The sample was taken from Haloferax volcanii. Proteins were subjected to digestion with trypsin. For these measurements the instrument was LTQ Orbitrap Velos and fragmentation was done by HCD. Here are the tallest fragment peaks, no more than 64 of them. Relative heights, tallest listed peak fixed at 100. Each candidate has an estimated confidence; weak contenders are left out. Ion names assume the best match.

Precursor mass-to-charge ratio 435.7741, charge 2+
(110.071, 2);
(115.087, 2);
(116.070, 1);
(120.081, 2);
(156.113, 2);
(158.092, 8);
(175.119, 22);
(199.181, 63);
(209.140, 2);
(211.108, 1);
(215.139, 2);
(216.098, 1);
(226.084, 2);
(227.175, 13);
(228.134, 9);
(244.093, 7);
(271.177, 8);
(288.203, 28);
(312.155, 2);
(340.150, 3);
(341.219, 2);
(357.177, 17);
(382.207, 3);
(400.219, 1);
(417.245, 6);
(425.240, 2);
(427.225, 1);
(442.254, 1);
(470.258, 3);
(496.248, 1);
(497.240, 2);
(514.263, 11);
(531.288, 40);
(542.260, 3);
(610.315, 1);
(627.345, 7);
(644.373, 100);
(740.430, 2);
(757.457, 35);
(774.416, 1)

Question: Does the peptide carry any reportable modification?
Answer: Nope.

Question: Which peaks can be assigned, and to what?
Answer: y1-NH3 (158.092), y1 (175.119), a2 (199.181), internal-NE-CO (216.098), internal-NE-H2O (226.084), b2 (227.175), internal-LN (228.134), internal-NE (244.093), y2-NH3 (271.177), y2 (288.203), internal-LLN (341.219), internal-LNE (357.177), y3-NH3 (400.219), y3 (417.245), internal-LLNE (470.258), y4-NH3 (514.263), y4 (531.288), y5-NH3 (627.345), y5 (644.373), y6-NH3 (740.430), y6 (757.457)

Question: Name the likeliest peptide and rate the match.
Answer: LLLNELR [99%]

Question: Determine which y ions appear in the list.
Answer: y1, y2, y3, y4, y5 and y6.

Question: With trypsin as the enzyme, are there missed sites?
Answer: Count: 0.

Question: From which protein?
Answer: Lysine biosynthesis protein LysX (lysX, A0A558G954), residues 16 to 22.

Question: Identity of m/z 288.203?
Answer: m/z 288.203 is labelled y2, which refers to the last 2 residues (LR), charge 1+.